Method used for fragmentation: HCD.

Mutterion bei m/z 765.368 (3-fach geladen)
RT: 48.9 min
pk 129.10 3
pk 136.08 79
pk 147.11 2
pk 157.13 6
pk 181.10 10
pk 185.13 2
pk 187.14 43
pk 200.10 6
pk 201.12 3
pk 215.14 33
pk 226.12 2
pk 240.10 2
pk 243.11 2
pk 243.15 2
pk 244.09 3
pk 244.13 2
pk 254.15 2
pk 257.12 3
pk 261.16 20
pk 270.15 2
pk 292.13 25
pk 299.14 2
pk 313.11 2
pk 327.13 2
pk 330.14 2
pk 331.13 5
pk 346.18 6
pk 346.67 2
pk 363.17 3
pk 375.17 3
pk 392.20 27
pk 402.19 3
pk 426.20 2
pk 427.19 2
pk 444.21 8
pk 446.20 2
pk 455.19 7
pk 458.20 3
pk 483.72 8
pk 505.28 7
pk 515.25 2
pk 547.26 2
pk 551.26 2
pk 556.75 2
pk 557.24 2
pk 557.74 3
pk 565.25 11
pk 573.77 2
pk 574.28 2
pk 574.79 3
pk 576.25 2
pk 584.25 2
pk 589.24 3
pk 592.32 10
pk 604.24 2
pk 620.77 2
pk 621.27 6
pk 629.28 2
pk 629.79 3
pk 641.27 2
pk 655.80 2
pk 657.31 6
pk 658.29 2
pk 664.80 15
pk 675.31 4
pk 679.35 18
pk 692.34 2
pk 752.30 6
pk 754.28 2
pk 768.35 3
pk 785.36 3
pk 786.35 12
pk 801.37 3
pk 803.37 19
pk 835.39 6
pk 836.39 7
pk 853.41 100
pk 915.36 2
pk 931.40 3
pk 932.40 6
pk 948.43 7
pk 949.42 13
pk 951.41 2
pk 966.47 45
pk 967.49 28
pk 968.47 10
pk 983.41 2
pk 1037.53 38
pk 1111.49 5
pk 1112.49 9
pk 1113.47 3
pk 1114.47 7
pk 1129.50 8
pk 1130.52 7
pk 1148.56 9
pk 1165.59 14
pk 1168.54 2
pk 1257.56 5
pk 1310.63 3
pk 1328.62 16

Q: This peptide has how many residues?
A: It contains 20 residues.

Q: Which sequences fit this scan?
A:
1. TLMSNQQYYQALSSSSIMNK, 99%

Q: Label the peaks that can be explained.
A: 129.10 = y1-H2O | 136.08 = Imm-Y | 147.11 = y1 | 157.13 = AL-CO internal | 185.13 = AL internal | 187.14 = a2 | 200.10 = QA internal | 201.12 = LS internal | 215.14 = b2 | 243.11 = NQ internal | 243.15 = y2-H2O | 244.13 = y2-NH3 | 257.12 = QQ internal | 261.16 = y2 | 292.13 = QY internal | 330.14 = SNQ internal | 346.18 = b3 | 363.17 = YQA internal | 375.17 = y3-NH3 | 392.20 = y3 | 455.19 = QYY internal | 458.20 = SNQQ internal | 505.28 = y4 | 547.26 = b5 | 592.32 = y5 | 657.31 = b6-H2O | 658.29 = b6-NH3 | 675.31 = b6 | 679.35 = y6 | 785.36 = b7-H2O | 786.35 = b7-NH3 | 803.37 = b7 | 835.39 = y8-H2O | 853.41 = y8 | 948.43 = b8-H2O | 949.42 = b8-NH3 | 1037.53 = y10 | 1111.49 = b9-H2O | 1129.50 = b9 | 1148.56 = y11-NH3 | 1165.59 = y11 | 1257.56 = b10

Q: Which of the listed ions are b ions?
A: b2, b3, b5, b6, b7, b9 and b10.

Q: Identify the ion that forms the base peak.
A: m/z 853.41 is identified as y8, representing the last 8 residues (SSSSIMNK), charge 1+.